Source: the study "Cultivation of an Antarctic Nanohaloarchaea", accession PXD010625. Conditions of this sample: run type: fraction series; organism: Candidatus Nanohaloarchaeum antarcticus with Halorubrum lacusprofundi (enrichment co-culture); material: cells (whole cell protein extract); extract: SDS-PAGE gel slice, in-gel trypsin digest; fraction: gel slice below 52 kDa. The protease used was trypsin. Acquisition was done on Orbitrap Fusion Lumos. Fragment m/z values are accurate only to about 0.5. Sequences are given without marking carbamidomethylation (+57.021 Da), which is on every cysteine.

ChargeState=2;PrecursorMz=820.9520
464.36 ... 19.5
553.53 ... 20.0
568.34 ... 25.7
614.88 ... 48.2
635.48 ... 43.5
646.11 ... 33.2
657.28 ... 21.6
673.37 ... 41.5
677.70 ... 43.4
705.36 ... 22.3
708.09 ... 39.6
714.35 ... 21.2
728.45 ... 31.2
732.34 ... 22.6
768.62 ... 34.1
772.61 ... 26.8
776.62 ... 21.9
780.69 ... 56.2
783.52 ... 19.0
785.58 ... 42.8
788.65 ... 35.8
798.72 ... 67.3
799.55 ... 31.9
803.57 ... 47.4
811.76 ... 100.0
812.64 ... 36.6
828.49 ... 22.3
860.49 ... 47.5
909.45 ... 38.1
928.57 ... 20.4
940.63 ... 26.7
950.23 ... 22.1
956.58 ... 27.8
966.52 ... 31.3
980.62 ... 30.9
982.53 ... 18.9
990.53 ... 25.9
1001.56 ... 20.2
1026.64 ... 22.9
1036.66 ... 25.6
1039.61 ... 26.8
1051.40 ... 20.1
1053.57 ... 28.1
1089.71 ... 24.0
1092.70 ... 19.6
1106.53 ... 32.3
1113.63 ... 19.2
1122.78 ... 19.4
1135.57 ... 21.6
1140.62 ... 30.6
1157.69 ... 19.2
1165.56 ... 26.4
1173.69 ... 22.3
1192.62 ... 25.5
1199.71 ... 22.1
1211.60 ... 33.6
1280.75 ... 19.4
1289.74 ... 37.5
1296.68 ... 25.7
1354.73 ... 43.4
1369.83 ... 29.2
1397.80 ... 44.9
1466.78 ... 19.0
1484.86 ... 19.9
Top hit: LIGEATEETVRVAPR (confidence 99%)
Modified residues: none
Formula: C70H121N21O24
Monoisotopic mass: 1639.8893 Da
Precursor mass error: +0.1 ppm
Share of listed intensity explained: 24%
Backbone bonds with an ion: 8 of 14
Measured neutral mass: 1639.889 Da
Matched peaks: 464.36 y8++; 614.88 y11++; 708.09 y13++; 714.35 b7+; 798.72 y7+; 799.55 y7+ 13C; 811.76 p-H2O++; 1039.61 y9-NH3+; 1157.69 y10+; 1199.71 b11+; 1280.75 b12-H2O+; 1369.83 b13+; 1466.78 b14+